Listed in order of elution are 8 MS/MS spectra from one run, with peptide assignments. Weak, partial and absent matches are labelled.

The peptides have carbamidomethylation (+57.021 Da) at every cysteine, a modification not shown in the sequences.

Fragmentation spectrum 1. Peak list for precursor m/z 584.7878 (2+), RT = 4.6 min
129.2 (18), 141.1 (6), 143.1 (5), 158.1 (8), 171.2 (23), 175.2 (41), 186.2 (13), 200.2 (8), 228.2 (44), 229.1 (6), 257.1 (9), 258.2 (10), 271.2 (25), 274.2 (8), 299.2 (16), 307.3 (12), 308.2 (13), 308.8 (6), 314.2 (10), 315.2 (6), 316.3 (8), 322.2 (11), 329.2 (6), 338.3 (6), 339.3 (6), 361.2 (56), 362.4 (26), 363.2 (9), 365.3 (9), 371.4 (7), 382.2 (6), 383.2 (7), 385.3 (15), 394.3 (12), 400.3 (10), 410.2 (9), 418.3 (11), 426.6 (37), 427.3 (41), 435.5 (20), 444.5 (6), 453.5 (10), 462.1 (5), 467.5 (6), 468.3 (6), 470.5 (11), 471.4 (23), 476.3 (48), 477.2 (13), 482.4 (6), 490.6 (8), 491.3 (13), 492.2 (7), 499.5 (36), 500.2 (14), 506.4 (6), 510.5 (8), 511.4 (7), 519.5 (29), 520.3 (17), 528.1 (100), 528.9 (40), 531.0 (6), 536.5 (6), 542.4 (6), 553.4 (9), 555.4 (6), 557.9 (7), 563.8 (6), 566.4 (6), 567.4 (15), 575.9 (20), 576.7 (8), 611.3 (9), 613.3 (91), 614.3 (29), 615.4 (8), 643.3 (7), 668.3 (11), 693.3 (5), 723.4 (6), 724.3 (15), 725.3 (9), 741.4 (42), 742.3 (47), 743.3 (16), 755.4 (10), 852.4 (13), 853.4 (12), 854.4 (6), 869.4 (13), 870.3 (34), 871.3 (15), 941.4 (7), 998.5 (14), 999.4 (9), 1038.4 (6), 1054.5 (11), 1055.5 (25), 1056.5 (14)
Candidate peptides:
* LGGAQ(deam)QHDSVR 0.55
* LGGAQQ(deam)HDSVR 0.45
The doubt is over which residue is modified.
Protein match: Outer membrane protein W (ompW, P0A915) | Observed mass: 1167.561 Da
Peak labels under the best match:
m/z 528.1: y_10++
m/z 613.3: y_5
m/z 361.2: y_3
m/z 476.3: y_4
m/z 228.2: b_3
m/z 741.4: y_6
m/z 175.2: y_1
m/z 870.3: y_7
m/z 614.3: y_5 isotope
m/z 1055.5: y_10
m/z 271.2: a_4
m/z 471.4: y_8++
m/z 171.2: b_2
m/z 575.9: precursor-H2O++
m/z 299.2: b_4
m/z 871.3: y_7 isotope
m/z 724.3: y_6-NH3
m/z 1056.5: y_10 isotope
m/z 998.5: y_9
m/z 852.4: y_7-H2O
m/z 477.2: y_4 isotope
m/z 307.3: y_5++
m/z 257.1: y_2-NH3
m/z 410.2: b_5-H2O
m/z 999.4: y_9 isotope
m/z 274.2: y_2
m/z 200.2: a_3
m/z 158.1: y_1-NH3
m/z 941.4: y_8
m/z 371.4: y_6++
m/z 1038.4: y_10-NH3
m/z 723.4: y_6-H2O
m/z 693.3: b_7
m/z 143.1: a_2

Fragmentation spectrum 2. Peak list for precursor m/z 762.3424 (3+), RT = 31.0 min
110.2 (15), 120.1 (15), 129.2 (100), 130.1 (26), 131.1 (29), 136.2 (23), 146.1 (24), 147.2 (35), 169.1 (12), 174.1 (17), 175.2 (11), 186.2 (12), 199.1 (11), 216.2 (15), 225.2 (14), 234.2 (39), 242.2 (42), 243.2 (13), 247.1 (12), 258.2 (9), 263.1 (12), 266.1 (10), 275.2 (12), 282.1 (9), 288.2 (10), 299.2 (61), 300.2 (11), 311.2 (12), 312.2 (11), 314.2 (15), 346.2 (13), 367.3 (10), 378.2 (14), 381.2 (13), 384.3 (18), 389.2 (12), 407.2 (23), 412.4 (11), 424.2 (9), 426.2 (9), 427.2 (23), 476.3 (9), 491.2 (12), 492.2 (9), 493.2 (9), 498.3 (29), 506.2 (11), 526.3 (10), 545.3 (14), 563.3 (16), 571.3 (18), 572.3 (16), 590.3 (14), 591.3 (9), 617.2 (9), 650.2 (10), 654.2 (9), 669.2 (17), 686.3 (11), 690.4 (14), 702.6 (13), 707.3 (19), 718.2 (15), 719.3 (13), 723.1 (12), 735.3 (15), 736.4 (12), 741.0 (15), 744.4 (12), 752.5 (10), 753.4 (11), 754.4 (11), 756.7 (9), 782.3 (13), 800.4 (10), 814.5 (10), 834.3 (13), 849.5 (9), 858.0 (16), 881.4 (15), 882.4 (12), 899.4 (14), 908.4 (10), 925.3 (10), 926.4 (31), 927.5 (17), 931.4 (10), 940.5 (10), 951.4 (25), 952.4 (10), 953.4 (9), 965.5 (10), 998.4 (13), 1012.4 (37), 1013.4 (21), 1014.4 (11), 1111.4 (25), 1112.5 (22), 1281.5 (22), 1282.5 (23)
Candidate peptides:
* KYDM(ox)DLVVCGHHQDFW(kyn)SK 0.90
Modifications: oxidation on M4 and oxidation to kynurenine on W16 | Elemental formula: C100H145N27O31S2 | Mass error: +0.5 ppm | Protein match: Universal stress protein A (uspA, P0AED2) | Observed mass: 2284.005 Da
Peak labels:
m/z 129.2: y_1-H2O
m/z 234.2: y_2
m/z 147.2: y_1
m/z 951.4: y_7
m/z 407.2: b_3
m/z 136.2: immonium Y
m/z 571.3: y_4
m/z 669.2: b_5
m/z 881.4: b_7
m/z 120.1: immonium F
m/z 110.2: immonium H
m/z 782.3: b_6
m/z 389.2: b_3-H2O
m/z 686.3: y_5
m/z 754.4: a_6
m/z 752.5: y_12++
m/z 952.4: y_7 isotope
m/z 814.5: y_6
m/z 756.7: precursor-H2O+++
m/z 424.2: y_3

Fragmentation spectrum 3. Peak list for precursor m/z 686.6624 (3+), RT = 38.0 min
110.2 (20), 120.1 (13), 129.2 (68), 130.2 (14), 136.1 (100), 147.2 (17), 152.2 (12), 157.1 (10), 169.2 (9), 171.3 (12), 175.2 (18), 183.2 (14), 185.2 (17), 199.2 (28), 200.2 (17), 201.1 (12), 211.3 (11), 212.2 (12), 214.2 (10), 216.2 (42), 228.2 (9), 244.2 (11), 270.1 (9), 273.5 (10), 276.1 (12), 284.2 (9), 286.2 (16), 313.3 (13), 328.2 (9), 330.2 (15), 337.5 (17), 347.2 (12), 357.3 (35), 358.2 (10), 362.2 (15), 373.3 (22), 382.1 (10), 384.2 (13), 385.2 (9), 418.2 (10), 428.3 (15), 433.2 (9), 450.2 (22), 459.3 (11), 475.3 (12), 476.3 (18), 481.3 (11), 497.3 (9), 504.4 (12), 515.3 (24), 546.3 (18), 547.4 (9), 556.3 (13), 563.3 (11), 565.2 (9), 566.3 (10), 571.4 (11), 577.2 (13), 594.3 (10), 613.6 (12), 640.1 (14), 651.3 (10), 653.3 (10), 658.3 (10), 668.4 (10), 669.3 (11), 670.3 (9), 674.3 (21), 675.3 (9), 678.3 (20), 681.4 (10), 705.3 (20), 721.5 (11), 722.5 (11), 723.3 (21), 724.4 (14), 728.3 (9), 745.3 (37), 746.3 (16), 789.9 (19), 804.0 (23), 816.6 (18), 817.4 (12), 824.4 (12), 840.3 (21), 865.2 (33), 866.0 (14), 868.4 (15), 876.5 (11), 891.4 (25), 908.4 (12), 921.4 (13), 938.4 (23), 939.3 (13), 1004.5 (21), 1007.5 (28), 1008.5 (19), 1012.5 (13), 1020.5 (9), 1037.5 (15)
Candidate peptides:
* M(ox)QAAGAQAYLVNTGW(kyn)NGTGK 0.90
Modifications: oxidation on M1 and oxidation to kynurenine on W15 | Elemental formula: C87H136N26O30S | Mass error: +0.8 ppm | Protein match: Phosphoenolpyruvate carboxykinase (ATP) (pckA, Q8X733) | Observed mass: 2056.965 Da
Peak labels:
m/z 136.1: immonium Y
m/z 129.2: y_1-H2O
m/z 745.3: b_8
m/z 891.4: b_9-NH3
m/z 938.4: y_9
m/z 723.3: y_7
m/z 674.3: b_7
m/z 705.3: y_7-H2O
m/z 476.3: y_5
m/z 546.3: b_6
m/z 147.2: y_1
m/z 746.3: b_8 isotope
m/z 362.2: y_4
m/z 1037.5: y_10
m/z 939.3: y_9 isotope
m/z 921.4: y_9-NH3
m/z 824.4: y_8
m/z 908.4: b_9
m/z 475.3: b_5
m/z 276.1: b_2
m/z 668.4: b_13++
m/z 418.2: b_4
m/z 675.3: b_7 isotope
m/z 728.3: b_8-NH3

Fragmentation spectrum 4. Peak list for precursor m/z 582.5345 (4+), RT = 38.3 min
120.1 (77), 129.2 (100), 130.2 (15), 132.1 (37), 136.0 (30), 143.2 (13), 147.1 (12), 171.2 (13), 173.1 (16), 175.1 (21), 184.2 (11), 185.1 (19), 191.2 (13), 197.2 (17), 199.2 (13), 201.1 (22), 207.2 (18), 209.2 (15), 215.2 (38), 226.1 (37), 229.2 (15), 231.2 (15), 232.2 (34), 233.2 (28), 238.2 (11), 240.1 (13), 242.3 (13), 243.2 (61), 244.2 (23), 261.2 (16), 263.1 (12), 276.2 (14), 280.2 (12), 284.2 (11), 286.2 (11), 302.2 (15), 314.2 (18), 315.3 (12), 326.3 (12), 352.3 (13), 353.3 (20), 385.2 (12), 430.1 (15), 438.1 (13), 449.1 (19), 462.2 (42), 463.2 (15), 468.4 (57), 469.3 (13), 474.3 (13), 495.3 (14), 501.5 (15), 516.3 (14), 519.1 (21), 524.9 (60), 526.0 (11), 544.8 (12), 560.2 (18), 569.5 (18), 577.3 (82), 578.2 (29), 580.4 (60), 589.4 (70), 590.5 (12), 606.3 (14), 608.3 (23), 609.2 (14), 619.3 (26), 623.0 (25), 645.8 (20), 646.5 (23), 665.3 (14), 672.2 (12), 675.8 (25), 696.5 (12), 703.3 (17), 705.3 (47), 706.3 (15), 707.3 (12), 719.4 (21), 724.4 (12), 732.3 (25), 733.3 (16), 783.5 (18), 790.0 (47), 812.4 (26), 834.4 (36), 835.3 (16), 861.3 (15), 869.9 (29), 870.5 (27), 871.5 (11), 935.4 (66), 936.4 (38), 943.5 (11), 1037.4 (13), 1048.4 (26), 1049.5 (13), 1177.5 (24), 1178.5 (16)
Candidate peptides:
* NQAFKN(deam)GEFIEITEKDTEGR 0.85
Modifications: deamidation on N6 | Elemental formula: C100H155N27O37 | Mass error: +0.5 ppm | Protein match: Alkyl hydroperoxide reductase C (ahpC, P0AE10) | Observed mass: 2326.109 Da
Peak labels:
m/z 577.3: y_5
m/z 120.1: immonium F
m/z 589.4: y_10++
m/z 935.4: y_8
m/z 243.2: b_2
m/z 524.9: y_9++
m/z 580.4: y_15+++ or y_10-H2O++
m/z 468.4: y_8++
m/z 705.3: y_6
m/z 462.2: y_4
m/z 936.4: y_8 isotope
m/z 834.4: y_7
m/z 232.2: y_2
m/z 869.9: y_15++
m/z 578.2: y_5 isotope
m/z 1048.4: y_9 or b_18++
m/z 1177.5: y_10
m/z 175.1: y_1
m/z 719.4: y_12++
m/z 645.8: y_11++
m/z 314.2: b_3
m/z 560.2: y_5-NH3
m/z 1178.5: y_10 isotope
m/z 835.3: y_7 isotope
m/z 463.2: y_4 isotope
m/z 706.3: y_6 isotope
m/z 1037.4: b_9

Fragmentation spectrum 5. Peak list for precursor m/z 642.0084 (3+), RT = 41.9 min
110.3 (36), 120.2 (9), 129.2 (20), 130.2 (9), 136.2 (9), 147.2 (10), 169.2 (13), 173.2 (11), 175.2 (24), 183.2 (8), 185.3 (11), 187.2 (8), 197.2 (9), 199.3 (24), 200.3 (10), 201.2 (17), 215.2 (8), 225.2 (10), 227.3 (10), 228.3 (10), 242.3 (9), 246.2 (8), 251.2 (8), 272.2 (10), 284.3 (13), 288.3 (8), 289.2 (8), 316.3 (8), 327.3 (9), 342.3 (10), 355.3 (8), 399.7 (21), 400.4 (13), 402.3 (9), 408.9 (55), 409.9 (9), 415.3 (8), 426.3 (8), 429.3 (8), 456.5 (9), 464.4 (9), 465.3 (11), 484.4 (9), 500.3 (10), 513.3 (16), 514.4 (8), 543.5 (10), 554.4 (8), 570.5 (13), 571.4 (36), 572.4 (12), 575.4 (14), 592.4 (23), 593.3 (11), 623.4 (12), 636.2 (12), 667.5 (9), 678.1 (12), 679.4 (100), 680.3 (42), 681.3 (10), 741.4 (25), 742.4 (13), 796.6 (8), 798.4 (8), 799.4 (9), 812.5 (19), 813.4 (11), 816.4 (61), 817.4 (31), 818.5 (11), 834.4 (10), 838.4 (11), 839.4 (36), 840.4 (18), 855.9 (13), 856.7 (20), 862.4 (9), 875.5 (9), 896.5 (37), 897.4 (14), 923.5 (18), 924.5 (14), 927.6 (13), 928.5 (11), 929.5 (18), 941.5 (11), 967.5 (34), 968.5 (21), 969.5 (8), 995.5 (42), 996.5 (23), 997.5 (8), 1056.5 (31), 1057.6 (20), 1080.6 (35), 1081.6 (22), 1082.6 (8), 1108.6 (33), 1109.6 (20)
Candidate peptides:
* GGVSLRPGDGVIHSW(kyn)LNR 0.90
Modifications: oxidation to kynurenine on W15 | Elemental formula: C83H134N28O25 | Mass error: -2.1 ppm | Protein match: Aconitate hydratase B (acnB, P36683) | Observed mass: 1923.003 Da
Peak labels:
m/z 679.4: y_5
m/z 816.4: y_6
m/z 408.9: y_6++
m/z 680.3: y_5 isotope
m/z 995.5: b_11
m/z 896.5: b_10
m/z 839.4: b_9
m/z 571.4: y_15+++
m/z 1108.6: b_12
m/z 817.4: y_6 isotope
m/z 175.2: y_1
m/z 996.5: b_11 isotope
m/z 592.4: y_4
m/z 1109.6: b_12 isotope
m/z 812.5: y_14++
m/z 929.5: y_7
m/z 840.4: b_9 isotope
m/z 897.4: b_10 isotope
m/z 855.9: y_15++
m/z 623.4: b_13++
m/z 678.1: y_12++
m/z 636.2: precursor-H2O+++
m/z 465.3: y_7++
m/z 593.3: y_4 isotope
m/z 543.5: y_9++
m/z 799.4: y_6-NH3
m/z 402.3: y_3
m/z 875.5: b_17++
m/z 798.4: y_6-H2O
m/z 289.2: y_2

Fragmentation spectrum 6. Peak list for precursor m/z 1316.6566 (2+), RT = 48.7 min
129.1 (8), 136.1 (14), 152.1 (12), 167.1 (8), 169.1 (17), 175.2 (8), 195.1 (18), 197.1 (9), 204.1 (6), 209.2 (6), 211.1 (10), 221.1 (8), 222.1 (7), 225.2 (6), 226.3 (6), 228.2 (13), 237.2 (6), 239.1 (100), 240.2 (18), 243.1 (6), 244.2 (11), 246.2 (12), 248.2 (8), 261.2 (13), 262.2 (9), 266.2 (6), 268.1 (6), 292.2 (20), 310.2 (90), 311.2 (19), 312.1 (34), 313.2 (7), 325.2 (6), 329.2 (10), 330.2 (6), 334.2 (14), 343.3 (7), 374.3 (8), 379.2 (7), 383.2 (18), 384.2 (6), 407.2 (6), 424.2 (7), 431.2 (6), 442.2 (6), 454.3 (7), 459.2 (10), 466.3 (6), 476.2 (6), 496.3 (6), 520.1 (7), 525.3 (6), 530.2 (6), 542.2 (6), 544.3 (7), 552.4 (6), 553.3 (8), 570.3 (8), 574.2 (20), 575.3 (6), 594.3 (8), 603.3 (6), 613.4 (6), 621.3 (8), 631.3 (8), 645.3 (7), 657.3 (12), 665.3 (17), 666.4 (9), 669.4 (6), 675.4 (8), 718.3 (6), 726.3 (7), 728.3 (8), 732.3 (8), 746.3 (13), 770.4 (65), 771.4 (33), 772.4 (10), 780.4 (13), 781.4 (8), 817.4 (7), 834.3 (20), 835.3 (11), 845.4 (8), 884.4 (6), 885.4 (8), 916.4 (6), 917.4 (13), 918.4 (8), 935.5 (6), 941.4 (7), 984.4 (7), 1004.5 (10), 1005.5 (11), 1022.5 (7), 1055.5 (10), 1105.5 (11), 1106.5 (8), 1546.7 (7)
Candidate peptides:
* VQTLGAVEHSPLYTSVDPLQSM(ox)SR with an M+1 precursor 0.98
Modifications: oxidation on M22 | Elemental formula: C113H183N31O39S | Protein match: Metalloprotease TldD (tldD, P0AGG8) | Observed mass: 2631.299 Da (M+1 peak)
Peak labels:
m/z 770.4: a_8
m/z 312.1: b_3-NH3
m/z 834.3: y_7
m/z 136.1: immonium Y
m/z 917.4: b_9-H2O or y_16++
m/z 228.2: b_2
m/z 780.4: b_8-H2O
m/z 1005.5: b_10-NH3
m/z 835.3: y_7 isotope
m/z 244.2: y_2-H2O
m/z 1004.5: b_10-H2O
m/z 211.1: b_2-NH3
m/z 329.2: b_3
m/z 553.3: b_6-NH3
m/z 175.2: y_1
m/z 570.3: b_6
m/z 1022.5: b_10
m/z 424.2: b_4-H2O
m/z 817.4: y_7-NH3
m/z 496.3: y_4
m/z 542.2: a_6
m/z 935.5: b_9
m/z 669.4: b_7
m/z 442.2: b_4
m/z 552.4: b_6-H2O

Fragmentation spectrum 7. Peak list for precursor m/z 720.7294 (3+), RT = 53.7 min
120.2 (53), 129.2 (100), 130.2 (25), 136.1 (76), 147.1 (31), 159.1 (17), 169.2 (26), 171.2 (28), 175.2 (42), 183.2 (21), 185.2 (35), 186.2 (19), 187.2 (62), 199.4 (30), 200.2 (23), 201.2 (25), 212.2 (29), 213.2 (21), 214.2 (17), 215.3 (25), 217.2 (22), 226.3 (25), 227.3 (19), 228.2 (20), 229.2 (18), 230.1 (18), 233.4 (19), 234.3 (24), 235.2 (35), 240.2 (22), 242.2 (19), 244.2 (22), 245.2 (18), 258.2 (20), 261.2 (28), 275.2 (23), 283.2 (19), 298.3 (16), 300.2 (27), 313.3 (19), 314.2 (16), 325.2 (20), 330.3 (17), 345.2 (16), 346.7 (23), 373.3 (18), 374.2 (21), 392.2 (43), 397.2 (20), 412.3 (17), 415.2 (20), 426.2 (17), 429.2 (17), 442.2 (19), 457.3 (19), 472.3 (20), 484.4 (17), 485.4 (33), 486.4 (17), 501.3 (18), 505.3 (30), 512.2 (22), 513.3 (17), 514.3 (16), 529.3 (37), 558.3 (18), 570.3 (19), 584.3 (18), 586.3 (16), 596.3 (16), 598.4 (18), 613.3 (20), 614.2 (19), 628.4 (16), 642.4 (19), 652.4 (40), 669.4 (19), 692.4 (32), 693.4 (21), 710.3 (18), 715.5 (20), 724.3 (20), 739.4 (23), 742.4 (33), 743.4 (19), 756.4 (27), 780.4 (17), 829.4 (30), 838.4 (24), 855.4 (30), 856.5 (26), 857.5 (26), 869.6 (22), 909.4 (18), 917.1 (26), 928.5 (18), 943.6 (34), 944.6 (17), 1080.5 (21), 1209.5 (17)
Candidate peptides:
* KYDFSTPYTISGIQALVKK with an M+1 precursor 0.85
Modifications: none | Elemental formula: C101H159N23O29 | Protein match: L-cystine-binding protein TcyJ (tcyJ, P0AEM9) | Observed mass: 2159.166 Da (M+1 peak)
Peak labels:
m/z 129.2: y_1-H2O
m/z 136.1: immonium Y
m/z 120.2: immonium F
m/z 652.4: b_11++
m/z 529.3: y_10++
m/z 943.6: y_9
m/z 742.4: b_6
m/z 147.1: y_1
m/z 275.2: y_2
m/z 374.2: y_3
m/z 472.3: y_9++
m/z 258.2: y_2-NH3
m/z 724.3: b_6-H2O
m/z 743.4: b_6 isotope
m/z 558.3: y_5
m/z 944.6: y_9 isotope

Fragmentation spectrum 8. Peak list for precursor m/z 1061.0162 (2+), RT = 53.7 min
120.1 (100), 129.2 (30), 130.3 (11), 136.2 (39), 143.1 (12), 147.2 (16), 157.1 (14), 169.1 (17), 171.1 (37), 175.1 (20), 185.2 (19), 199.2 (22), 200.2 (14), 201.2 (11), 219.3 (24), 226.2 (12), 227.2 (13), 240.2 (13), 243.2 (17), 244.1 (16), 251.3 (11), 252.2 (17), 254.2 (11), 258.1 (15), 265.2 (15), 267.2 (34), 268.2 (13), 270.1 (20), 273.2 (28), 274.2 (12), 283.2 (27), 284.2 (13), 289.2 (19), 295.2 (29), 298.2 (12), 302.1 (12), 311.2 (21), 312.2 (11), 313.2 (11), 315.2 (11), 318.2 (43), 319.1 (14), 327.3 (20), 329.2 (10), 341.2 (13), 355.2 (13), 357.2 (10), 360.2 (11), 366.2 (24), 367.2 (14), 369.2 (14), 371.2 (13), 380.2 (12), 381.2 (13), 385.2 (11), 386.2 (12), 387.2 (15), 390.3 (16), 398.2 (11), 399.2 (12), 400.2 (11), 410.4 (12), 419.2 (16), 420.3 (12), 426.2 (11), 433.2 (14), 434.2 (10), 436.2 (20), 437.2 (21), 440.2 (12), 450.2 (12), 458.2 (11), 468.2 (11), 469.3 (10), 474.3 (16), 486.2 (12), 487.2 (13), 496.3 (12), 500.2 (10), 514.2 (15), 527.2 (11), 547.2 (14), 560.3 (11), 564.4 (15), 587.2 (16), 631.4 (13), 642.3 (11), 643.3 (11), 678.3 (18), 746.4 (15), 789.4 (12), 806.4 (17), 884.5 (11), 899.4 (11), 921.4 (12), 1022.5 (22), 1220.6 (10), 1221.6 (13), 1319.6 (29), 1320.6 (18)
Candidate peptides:
* VAFFYSSPTVTDQNQW(kyn)VK 0.85
Modifications: oxidation to kynurenine on W16 | Elemental formula: C98H141N23O30 | Mass error: -1.7 ppm | Protein match: Autoinducer 2-binding protein LsrB (lsrB, Q8XAY9) | Observed mass: 2120.018 Da
Peak labels:
m/z 120.1: immonium F
m/z 318.2: b_3
m/z 136.2: immonium Y
m/z 171.1: b_2
m/z 129.2: y_1-H2O
m/z 1319.6: y_11
m/z 1022.5: y_8
m/z 437.2: a_4
m/z 436.2: y_3
m/z 678.3: y_5
m/z 1320.6: y_11 isotope
m/z 806.4: y_6
m/z 147.2: y_1
m/z 419.2: y_3-NH3
m/z 564.4: y_4
m/z 547.2: y_4-NH3
m/z 143.1: a_2
m/z 789.4: y_6-NH3
m/z 921.4: y_7
m/z 899.4: b_8

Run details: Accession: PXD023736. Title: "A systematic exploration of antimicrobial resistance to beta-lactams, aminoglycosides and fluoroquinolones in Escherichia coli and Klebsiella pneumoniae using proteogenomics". Organism: Escherichia coli. Recorded for this sample: material: cell pellet; medium: Mueller-Hinton II broth; time: overnight culture. The protease here was trypsin. Spectra were acquired by HCD fragmentation; the instrument was Orbitrap Fusion Lumos. MS2 resolution: low (0.5 m/z tolerance).